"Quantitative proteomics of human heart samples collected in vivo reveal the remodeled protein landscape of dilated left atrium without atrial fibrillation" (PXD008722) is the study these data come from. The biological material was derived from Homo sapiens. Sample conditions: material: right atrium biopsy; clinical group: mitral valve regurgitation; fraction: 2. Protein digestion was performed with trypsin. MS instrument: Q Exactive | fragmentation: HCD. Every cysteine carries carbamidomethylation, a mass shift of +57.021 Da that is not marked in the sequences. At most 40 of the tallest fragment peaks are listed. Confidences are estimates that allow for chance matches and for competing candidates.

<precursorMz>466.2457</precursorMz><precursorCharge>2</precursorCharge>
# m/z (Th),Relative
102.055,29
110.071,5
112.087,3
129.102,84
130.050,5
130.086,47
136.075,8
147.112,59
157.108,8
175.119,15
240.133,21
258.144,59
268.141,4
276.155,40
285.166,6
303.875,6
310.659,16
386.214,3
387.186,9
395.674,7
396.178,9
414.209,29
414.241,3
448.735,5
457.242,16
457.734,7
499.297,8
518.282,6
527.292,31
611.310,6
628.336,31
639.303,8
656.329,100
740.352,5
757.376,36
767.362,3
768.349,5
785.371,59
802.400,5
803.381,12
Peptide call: RQELEEK (firm, 99%)
PTMs: none
Elemental formula: C38H66N12O15
Error: -0.2 ppm
Fragment matches: immonium E = 102.055, immonium R-NH3 = 112.087, y1-H2O = 129.102, y1-NH3 = 130.086, y1 = 147.112, y2-H2O = 258.144, b2-NH3 = 268.141, y2 = 276.155, b2 = 285.166, a3 = 386.214, y3-H2O = 387.186, b3 = 414.209, precursor-H2O++ = 457.242, precursor-NH3++ = 457.734, a4 = 499.297, y4 = 518.282, b4 = 527.292, a5 = 628.336, b5-NH3 = 639.303, b5 = 656.329, y6-H2O = 757.376, b6-H2O = 767.362, b6-NH3 = 768.349, b6 = 785.371